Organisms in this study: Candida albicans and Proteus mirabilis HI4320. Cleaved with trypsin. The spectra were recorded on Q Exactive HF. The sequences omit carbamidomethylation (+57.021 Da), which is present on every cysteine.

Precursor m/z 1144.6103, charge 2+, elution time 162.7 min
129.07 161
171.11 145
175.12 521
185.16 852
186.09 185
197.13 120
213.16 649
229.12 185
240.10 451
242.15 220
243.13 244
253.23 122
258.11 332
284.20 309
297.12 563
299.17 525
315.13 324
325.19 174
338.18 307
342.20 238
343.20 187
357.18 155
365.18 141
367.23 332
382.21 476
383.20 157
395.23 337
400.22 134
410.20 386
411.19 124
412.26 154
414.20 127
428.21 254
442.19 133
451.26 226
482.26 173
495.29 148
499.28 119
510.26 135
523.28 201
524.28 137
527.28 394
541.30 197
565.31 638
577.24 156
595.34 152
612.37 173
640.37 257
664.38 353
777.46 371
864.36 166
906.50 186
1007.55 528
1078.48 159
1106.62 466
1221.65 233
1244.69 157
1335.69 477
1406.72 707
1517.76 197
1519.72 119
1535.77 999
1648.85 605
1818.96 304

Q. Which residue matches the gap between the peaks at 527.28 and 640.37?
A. The separation is 113.09, consistent with leucine or isoleucine (L/I) at residue mass 113.08.

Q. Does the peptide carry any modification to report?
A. Negative.

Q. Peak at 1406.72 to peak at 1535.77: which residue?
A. The interval measures 129.05 and matches glutamate (E), residue mass 129.04.

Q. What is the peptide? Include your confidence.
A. LVEQGLIEANDVTELVNLYR (99%)

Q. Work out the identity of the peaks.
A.
y1: 175.12
y2: 338.18
y3: 451.26
y4: 565.31
y5: 664.38
y6: 777.46
y7: 906.50
y8: 1007.55
y9: 1106.62
y10: 1221.65
y11: 1335.69
y12: 1406.72
y13: 1535.77
y14: 1648.85
y16: 1818.96
b2: 213.16
b3: 342.20
b5: 527.28
b6: 640.37
y13-H2O: 1517.76
b5-NH3: 510.26
a2: 185.16
a5: 499.28
a6: 612.37
int(GL): 171.11
int(QG): 186.09
int(VE): 229.12
int(EQ-H2O): 240.10
int(IE): 243.13
int(EQ): 258.11
int(GLI): 284.20
int(EQG-H2O): 297.12
int(QGL): 299.17
int(EQG): 315.13
int(VEQ): 357.18
int(QGLI): 412.26
int(VEQG): 414.20
int(EQGL): 428.21
Likely interfering peptide: LQTLGLTQGTVVTISAEGEDEK [z=2] - b2 242.15, b3 343.20, y5 577.24, y8 864.36, y10 1078.48